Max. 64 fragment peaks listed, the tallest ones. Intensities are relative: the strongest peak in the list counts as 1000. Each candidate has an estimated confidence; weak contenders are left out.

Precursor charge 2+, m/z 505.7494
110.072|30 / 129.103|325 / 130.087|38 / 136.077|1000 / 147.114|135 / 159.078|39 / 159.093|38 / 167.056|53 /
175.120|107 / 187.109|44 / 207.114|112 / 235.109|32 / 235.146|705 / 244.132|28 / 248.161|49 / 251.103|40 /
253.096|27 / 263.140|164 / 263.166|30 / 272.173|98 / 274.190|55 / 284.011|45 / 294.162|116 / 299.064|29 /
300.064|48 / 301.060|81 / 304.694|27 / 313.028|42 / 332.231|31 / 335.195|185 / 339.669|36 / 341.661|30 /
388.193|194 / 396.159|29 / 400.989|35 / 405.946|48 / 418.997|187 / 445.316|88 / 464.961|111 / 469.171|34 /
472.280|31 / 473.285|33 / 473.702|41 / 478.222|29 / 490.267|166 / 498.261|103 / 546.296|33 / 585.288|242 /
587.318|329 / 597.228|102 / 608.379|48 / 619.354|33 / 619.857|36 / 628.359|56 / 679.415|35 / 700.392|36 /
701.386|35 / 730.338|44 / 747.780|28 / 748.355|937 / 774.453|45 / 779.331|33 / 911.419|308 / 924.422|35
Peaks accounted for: 129.103 is y1-H2O, 130.087 is y1-NH3, 136.077 is immonium Y, 147.114 is y1, 235.146 is a2, 248.161 is y2, 251.103 is YS internal, 263.140 is b2, 335.195 is y3, 498.261 is y4, 585.288 is y5, 730.338 is y6-H2O, 748.355 is y6, 911.419 is y7
Proposed peptide: VYYSYSTK [firm, 99%]
Theoretical neutral mass: 1009.4757 Da
Error: +8.5 ppm
Explained intensity: 58%
Cleavages seen: 7 of 7
Precursor neutral mass: 1009.484 Da
Stretches of unproven order: none

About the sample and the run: Taxonomy: Homo sapiens. Proteins were proteolysed with trypsin. Which fragmentation method? HCD.